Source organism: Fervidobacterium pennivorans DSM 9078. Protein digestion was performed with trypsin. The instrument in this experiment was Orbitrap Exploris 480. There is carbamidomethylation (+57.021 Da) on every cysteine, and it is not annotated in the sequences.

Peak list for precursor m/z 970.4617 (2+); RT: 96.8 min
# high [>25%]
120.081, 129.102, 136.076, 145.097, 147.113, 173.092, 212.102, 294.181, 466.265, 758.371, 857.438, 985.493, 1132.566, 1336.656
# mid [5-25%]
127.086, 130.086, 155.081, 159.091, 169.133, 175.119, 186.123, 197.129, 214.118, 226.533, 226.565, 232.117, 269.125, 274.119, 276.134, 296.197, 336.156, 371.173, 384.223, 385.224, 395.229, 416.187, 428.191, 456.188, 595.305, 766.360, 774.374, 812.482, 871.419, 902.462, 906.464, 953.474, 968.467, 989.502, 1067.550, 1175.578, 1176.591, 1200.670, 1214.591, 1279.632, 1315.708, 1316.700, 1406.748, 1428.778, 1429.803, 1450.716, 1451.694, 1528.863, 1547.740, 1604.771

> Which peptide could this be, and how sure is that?
TAYGPNGFFQVYEATFK (prob. 99%)

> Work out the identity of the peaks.
y1+ = 147.113; y2+ = 294.181; y3+ = 395.229; y4+ = 466.265; y5+ = 595.305; y6+ = 758.371; y7+ = 857.438; y8+ = 985.493; y9+ = 1132.566; y10+ = 1279.632; y11+ = 1336.656; y13+ = 1547.740; y13++ = 774.374; y14+ = 1604.771; b2+ = 173.092; b3+ = 336.156; y1-H2O+ = 129.102; y1-NH3+ = 130.086; y8-NH3+ = 968.467; b2-H2O+ = 155.081; a2+ = 145.097; int. PN = 212.102; int. GPN = 269.125; int. FQ = 276.134; immonium F = 120.081; immonium Y = 136.076

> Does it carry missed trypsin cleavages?
No missed cleavages.